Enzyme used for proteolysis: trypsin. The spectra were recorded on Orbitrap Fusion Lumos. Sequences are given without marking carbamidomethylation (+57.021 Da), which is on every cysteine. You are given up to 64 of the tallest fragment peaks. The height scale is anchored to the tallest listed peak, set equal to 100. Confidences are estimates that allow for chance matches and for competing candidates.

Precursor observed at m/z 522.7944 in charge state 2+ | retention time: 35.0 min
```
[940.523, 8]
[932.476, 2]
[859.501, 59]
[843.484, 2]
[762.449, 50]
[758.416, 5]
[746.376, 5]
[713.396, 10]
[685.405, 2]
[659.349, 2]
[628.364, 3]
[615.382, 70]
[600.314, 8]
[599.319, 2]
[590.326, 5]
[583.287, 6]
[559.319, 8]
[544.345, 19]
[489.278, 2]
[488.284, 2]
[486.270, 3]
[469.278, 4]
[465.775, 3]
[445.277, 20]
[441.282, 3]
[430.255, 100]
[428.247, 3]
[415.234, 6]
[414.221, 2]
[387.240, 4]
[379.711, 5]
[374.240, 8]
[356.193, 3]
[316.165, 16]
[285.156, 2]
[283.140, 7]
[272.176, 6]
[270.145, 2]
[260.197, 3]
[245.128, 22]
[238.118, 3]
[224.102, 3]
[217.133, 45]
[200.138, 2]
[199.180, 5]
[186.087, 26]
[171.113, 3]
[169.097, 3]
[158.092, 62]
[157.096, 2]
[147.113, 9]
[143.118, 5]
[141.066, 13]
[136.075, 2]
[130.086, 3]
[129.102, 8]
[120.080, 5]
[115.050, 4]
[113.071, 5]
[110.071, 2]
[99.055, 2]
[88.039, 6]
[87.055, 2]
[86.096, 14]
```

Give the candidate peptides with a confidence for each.
NAPFAVANIK
How sure: 99%

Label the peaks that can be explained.
y1 147.113, y2 260.197, y3 374.240, y4 445.277, y5 544.345, y6 615.382, y7 762.449, y8 859.501, y8^2+ 430.255, y9^2+ 465.775, b2 186.087, b3 283.140, b6 600.314, y1-H2O 129.102, y1-NH3 130.086, y4-NH3 428.247, b6-NH3 583.287, a1 87.055, a2 158.092, int(AV-CO) 143.118, int(AP) 169.097, int(AV) 171.113, int(PF-CO) 217.133, int(PF) 245.128, int(VAN) 285.156, int(APF) 316.165, int(AVAN) 356.193, int(PFAV) 415.234, int(PFAVA) 486.270, immonium L/I 86.096, immonium F 120.080
Apparently also in the isolation window: LSSPATLNSR, 2+, precursor 523.28. Ions: y4 489.278, y5 590.326, y7 758.416, y9 932.476